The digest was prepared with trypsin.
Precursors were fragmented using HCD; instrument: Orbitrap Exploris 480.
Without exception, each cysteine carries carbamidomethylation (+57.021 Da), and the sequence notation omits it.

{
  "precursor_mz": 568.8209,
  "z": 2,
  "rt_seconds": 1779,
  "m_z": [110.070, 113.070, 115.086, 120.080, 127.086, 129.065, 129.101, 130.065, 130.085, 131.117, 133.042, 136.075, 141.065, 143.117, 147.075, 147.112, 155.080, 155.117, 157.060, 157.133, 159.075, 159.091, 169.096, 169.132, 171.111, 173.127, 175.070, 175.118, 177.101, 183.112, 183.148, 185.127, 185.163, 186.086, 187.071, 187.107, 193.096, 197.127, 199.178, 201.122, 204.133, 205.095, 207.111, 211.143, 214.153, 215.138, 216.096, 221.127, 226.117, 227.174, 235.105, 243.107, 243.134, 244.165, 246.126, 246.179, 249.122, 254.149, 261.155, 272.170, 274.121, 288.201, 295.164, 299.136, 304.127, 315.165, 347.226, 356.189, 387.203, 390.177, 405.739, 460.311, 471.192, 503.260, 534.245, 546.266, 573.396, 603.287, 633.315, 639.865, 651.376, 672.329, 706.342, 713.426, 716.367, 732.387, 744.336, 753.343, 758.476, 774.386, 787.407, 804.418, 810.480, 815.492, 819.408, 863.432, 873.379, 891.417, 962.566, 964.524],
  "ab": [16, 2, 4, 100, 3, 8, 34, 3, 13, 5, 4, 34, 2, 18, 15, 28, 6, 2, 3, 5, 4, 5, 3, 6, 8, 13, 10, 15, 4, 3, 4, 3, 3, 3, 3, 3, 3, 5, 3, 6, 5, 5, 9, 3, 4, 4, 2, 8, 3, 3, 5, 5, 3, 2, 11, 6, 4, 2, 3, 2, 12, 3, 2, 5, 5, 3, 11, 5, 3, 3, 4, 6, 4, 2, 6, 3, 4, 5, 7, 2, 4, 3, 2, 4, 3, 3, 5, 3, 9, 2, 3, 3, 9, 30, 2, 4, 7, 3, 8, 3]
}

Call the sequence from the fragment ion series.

The neutral mass calculated from the precursor m/z 568.8209 and charge 2+ is 1135.627 Da.

With water plus a proton (19.018) as the starting point, the y ladder from the C-terminus reads:
y1 147.112: +128.094 = K
y2 246.179: +99.067 = V
y3 347.226: +101.047 = T
y4 460.311: +113.085 = L/I
y5 573.396: +113.085 = L/I
y7 758.476: +185.080 = tentatively A + N, or G + Q, order unknown
y8 815.492: +57.016 = G
y9 962.566: +147.074 = F
Going from the last y ion to the whole peptide (MH+): 174.07 = a mass that would fit S + S

Partial sequence: [174.07]FG[185.080]LLTVK. Leu and Ile weigh the same, so both are written L.

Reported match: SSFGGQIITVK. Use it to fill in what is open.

174.07 = SS (calculated 174.064)
185.080 = GQ (calculated 185.080)
The whole peptide comes to 1135.624 Da, against 1135.627 measured.

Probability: 99%
Matched peaks: 120.080 is immonium F, 129.101 is y1-H2O, 815.492 is y8, 147.112 is y1, 147.075 is a2, 130.085 is y1-NH3, 347.226 is y3, 175.070 is b2, 758.476 is y7, 962.566 is y9, 460.311 is y4, 246.179 is y2, 304.127 is b3-H2O, 356.189 is internal GGQI, 243.107 is internal GGQ, 573.396 is y5, 157.060 is b2-H2O, 390.177 is internal FGGQ
Another precursor seems to contribute: GEFHPFTGPVVSNEGK, charge 3, m/z 567.95; its peaks: 187.071 is b2, 204.133 is y2, 471.192 is b4, 534.245 is y5, 633.315 is y6, 732.387 is y7, 873.379 is b8